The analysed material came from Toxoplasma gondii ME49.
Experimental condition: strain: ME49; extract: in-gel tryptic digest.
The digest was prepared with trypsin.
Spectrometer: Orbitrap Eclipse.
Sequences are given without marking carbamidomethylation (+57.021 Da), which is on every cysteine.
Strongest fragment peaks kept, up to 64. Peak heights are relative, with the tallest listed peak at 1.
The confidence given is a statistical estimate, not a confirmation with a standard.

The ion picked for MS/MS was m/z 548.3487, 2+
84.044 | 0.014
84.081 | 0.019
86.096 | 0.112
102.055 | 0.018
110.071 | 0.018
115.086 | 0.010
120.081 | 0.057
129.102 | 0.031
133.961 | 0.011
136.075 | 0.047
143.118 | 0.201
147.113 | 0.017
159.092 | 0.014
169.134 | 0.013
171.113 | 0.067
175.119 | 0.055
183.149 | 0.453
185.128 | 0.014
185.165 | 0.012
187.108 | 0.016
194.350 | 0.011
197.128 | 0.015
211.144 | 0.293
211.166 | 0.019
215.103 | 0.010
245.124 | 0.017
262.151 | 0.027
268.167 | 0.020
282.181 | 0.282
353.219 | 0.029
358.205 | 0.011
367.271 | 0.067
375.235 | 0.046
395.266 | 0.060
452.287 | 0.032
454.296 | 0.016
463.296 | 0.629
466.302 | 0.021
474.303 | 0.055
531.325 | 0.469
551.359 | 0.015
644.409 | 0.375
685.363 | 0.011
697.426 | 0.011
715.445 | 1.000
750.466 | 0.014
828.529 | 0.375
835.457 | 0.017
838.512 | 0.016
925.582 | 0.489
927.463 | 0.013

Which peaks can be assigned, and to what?
y1 +R at 175.119 | y2 +S at 262.151 | y3 +L at 375.235 | y4 +V at 474.303 | y5 +G at 531.325 | y6 +L at 644.409 | y7 +A at 715.445 | y8 +L at 828.529 | y9 +P at 925.582 | y9^2+ at 463.296 | b2 +AV at 171.113 | b3 +P at 268.167 | b5 +LA at 452.287 | y2-NH3 at 245.124 | y3-NH3 at 358.205 | a2 at 143.118 | internal-VP-CO at 169.134 | internal-PL-CO at 183.149 | internal-LA at 185.128 | internal-VP at 197.128 | internal-PL at 211.144 | internal-PLA at 282.181 | internal-PLAL at 395.266 | internal-PLALGV at 551.359 | Imm-L/I at 86.096

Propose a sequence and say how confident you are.
AVPLALGVLSR (very high, 99%)

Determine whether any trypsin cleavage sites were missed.
Zero.

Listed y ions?
y1, y2, y3, y4, y5, y6, y7, y8 and y9.

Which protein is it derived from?
Symplekin C-terminal domain-containing protein (TGME49_247330, S8ERS2), residues 214 to 224.